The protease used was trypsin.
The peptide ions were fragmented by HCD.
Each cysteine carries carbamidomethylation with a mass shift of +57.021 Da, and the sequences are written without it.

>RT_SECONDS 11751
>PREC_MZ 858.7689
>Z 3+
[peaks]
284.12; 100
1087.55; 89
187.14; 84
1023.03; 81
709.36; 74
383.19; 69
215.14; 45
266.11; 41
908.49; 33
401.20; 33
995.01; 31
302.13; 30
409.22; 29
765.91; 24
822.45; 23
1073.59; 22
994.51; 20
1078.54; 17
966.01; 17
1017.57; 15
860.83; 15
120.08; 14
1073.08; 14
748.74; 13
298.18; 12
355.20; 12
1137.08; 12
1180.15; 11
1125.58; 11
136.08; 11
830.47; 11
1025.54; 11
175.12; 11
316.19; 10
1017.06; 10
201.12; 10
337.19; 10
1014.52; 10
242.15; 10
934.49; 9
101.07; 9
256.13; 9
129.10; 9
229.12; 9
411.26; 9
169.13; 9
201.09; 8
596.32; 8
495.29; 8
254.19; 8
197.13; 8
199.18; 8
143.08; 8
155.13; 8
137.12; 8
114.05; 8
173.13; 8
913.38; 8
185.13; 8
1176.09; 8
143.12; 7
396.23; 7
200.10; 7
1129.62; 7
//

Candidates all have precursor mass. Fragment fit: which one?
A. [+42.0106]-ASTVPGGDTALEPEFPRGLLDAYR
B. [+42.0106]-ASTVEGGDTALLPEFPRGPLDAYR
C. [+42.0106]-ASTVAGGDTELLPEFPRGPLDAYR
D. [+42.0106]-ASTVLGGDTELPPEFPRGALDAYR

[+42.0106]-ASTVEGGDTALLPEFPRGPLDAYR, choice B. Ion types: b and y; matched: 8 for A, 16 for B, 13 for C and 9 for D.

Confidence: firm, 99%
Matched peaks: 114.05 [b1]; 120.08 [immonium F]; 136.08 [immonium Y]; 173.13 [int TV-CO]; 175.12 [y1]; 185.13 [int AL]; 201.09 [b2]; 201.12 [int TV]; 229.12 [int VE]; 284.12 [b3-H2O]; 302.13 [b3]; 383.19 [b4-H2O]; 401.20 [b4]; 409.22 [y3]; 596.32 [y10++]; 709.36 [y12++]; 765.91 [y13++]; 822.45 [y14++]; 908.49 [y16++]; 913.38 [b10-H2O]; 966.01 [y17++]; 994.51 [y18++]; 995.01 [y18++ isotope]; 1014.52 [y19-NH3++]; 1023.03 [y19++]; 1078.54 [y20-H2O++]; 1087.55 [y20++]; 1137.08 [y21++]